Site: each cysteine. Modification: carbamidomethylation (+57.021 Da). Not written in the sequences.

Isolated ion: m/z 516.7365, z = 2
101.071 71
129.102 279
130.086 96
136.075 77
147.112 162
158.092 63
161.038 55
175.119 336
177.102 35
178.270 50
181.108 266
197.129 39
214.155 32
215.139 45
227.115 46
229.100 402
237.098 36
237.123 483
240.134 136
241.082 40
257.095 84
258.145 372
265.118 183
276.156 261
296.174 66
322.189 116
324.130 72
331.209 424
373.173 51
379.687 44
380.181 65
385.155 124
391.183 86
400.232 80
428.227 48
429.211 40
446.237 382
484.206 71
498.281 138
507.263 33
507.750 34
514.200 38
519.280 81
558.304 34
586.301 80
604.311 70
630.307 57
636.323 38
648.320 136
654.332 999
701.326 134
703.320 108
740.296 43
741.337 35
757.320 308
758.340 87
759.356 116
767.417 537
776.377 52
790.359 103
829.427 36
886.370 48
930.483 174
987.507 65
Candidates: not identified
Observed mass: 1031.458 Da

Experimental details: Organisms in this study: Homo sapiens and Mus musculus. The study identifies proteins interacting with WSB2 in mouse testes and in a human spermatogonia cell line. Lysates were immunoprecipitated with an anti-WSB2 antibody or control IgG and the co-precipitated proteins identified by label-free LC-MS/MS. Experimental condition: material: testis lysate; treatment: anti-WSB2 pull-down. The peptides result from digestion with trypsin. For these measurements the instrument was Orbitrap Fusion Lumos. Fragment m/z values are singly charged equivalents where a charge could be assigned, and as recorded otherwise.